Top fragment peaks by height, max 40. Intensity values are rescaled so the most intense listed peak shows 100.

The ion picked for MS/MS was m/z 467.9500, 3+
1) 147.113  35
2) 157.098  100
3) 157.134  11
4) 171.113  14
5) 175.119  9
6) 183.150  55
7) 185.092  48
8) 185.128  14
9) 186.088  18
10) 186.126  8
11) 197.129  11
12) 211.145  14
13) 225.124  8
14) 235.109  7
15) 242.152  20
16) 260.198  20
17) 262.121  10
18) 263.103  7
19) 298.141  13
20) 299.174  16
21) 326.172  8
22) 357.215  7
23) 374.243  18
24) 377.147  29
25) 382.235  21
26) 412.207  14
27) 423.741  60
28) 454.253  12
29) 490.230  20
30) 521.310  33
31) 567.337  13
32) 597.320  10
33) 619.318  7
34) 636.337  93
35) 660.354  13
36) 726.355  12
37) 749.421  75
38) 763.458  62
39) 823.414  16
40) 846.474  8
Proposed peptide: LQIANVPVIHAAR
Confidence: 90%
Chemical formula: C63H108N20O16; Monoisotopic mass: 1400.8252 Da; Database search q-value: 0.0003; Taxon: Bombyx mori; Observed mass: 1400.828 Da; Residues whose order the peaks leave open: L1-Q2, I3-V6, P7-V8, H10-A12
Peak annotations:
175.119: y1
225.124: b2-NH3
242.152: b2
382.235: y7 2+
454.253: y4
567.337: y5
763.458: y7
Further peaks fit a co-eluting peptide: SPIDFNLK, 2+, precursor 467.26. Ions: y1 147.113, b2 185.092, y2 260.198, y3 374.243, y4 521.310, y5 636.337, y6 749.421, y7 846.474

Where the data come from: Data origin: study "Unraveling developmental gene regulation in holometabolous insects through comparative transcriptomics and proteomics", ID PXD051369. The sample comes from Bombyx mori. Digestion of the proteins employed trypsin. Fragment spectra were generated by HCD and measured on Orbitrap Exploris 480.